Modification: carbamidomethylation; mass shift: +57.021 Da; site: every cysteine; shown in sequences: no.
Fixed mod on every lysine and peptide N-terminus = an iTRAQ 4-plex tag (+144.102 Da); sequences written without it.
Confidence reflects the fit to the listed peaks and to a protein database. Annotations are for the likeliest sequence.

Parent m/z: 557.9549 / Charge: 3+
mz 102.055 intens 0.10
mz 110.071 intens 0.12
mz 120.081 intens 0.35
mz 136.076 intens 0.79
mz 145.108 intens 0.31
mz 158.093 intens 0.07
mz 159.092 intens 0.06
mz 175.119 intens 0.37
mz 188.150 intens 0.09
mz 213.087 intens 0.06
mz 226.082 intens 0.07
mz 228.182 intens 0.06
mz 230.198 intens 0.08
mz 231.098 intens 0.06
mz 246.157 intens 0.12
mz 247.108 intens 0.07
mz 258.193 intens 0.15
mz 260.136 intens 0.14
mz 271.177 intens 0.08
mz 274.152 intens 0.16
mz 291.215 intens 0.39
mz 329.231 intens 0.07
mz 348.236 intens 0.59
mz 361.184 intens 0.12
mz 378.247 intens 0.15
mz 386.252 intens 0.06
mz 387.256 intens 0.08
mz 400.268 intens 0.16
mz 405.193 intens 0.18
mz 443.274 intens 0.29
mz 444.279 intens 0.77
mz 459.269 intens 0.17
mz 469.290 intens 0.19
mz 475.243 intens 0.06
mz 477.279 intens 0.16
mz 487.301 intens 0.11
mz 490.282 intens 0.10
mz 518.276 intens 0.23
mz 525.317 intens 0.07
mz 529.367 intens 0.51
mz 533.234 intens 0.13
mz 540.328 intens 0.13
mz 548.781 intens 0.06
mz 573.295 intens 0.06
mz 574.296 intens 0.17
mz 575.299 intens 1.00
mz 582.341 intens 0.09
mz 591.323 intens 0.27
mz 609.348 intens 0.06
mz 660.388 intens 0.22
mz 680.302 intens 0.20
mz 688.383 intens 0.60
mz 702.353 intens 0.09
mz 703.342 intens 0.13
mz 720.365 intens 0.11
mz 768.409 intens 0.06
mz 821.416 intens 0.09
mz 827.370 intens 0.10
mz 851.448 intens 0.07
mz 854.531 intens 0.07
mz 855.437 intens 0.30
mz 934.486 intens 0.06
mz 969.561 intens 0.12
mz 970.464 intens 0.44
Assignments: [(575.299, "b(4)"), (136.076, "immonium Y"), (688.383, "b(5)"), (348.236, "y(2)"), (291.215, "y(1)"), (145.108, "cleaved tag"), (591.323, "y(4)"), (518.276, "b(3)"), (660.388, "a(5)"), (405.193, "b(2)"), (574.296, "y(4)-17"), (459.269, "y(3)-18"), (477.279, "y(3)"), (274.152, "b(1)"), (703.342, "y(5)-17"), (246.157, "a(1)"), (720.365, "y(5)"), (490.282, "a(3)"), (102.055, "immonium E"), (821.416, "y(6)"), (702.353, "y(5)-18"), (851.448, "b(6)"), (934.486, "b(7)-18"), (231.098, "int(TE)"), (213.087, "int(TE-18)")]
Ranked matches:
* EMLGLYTENEGK (prob. 0.99)
Modifications: only the fixed ones
Elemental formula: C67[13C]6H118N16[15N]2O24S
Bonds covered: 11 of 11
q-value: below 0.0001
Taxon: Mus musculus
Measured neutral mass: 1670.843 Da
Residues whose order the peaks leave open: none

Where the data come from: Source species: Mus musculus. Experimental condition: material: sperm; itraq mix: Cmtm4 knockout and wild type. Cleavage enzyme: trypsin. Recorded on Q Exactive.